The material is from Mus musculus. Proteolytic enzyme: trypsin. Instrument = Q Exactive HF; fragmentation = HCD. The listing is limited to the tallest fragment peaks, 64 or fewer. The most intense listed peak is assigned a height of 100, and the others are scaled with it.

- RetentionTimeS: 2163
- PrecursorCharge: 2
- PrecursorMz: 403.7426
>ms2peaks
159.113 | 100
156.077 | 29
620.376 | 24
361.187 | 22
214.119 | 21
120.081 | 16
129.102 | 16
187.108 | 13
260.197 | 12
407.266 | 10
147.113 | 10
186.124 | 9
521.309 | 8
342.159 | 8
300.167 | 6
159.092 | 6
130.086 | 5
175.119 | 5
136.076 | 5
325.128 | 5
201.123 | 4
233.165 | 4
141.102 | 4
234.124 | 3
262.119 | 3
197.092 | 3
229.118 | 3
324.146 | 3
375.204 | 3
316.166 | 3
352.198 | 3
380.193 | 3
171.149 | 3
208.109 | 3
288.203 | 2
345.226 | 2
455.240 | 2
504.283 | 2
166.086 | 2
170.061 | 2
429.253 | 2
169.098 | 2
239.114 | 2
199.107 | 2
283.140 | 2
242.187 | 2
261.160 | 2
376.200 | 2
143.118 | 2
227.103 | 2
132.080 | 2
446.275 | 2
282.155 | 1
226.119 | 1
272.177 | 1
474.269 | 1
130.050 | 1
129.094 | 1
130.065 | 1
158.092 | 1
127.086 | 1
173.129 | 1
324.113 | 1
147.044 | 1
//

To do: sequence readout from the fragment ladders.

Precursor m/z = 403.7426, charge = 2+, neutral mass = 805.471 Da.

y-ion ladder, read starting at the C-terminus, from H2O plus a proton (19.018):
y1 147.113: +128.095 = K
y2 260.197: +113.084 = L/I
y3 407.266: +147.069 = F
y4 521.309: +114.043 = N
y5 620.376: +99.067 = V
The last y ion falls 186.10 short of MH+, which corresponds to a gap that could be S + V

These steps get as far as [186.10]VNFLK, leaving the gaps open. Any L could be I.

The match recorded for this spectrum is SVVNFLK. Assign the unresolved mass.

SV weighs 186.100, for the gap of 186.10.
Calculated mass 805.470 Da; observed 805.471 Da.

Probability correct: 98%
Peak identities: 120.081 = immonium F, 129.102 = y1-H2O, 130.086 = y1-NH3, 147.113 = y1, 159.113 = a2, 169.098 = b2-H2O, 186.124 = int(VN-CO), 187.108 = b2, 214.119 = int(VN), 234.124 = int(NF-CO), 242.187 = y2-H2O, 260.197 = y2, 261.160 = y4++, 262.119 = int(NF), 361.187 = int(VNF), 375.204 = int(NFL), 407.266 = y3, 474.269 = int(VNFL), 504.283 = y4-NH3, 521.309 = y4, 620.376 = y5